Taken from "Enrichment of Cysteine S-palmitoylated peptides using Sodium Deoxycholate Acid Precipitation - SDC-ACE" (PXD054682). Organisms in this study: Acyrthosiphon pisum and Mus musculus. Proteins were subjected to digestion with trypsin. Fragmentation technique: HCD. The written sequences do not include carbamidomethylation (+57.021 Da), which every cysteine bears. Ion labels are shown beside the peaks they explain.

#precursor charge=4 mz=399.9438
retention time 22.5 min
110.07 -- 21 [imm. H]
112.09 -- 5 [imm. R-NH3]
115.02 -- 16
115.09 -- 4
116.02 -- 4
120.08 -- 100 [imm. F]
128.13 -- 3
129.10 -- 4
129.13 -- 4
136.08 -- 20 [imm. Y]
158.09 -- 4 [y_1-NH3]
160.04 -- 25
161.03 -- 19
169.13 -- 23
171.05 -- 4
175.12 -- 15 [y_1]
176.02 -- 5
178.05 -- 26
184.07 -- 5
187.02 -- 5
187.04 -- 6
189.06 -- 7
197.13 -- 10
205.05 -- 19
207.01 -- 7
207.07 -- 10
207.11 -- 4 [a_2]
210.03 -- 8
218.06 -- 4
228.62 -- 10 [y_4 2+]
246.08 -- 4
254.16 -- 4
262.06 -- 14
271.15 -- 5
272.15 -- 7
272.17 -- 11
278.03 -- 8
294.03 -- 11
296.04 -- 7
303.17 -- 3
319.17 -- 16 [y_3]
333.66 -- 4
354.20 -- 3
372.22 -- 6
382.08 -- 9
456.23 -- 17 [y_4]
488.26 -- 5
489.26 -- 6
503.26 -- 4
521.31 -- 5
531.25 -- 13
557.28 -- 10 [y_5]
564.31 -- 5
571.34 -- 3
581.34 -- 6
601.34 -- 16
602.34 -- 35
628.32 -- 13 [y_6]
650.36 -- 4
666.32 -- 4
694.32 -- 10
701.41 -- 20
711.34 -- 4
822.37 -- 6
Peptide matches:
#1 FSGRTEYQATHGSR (0.90)
Calculated monoisotopic mass: 1595.7441 Da; Mass error: +1.3 ppm; Explained intensity: 34%; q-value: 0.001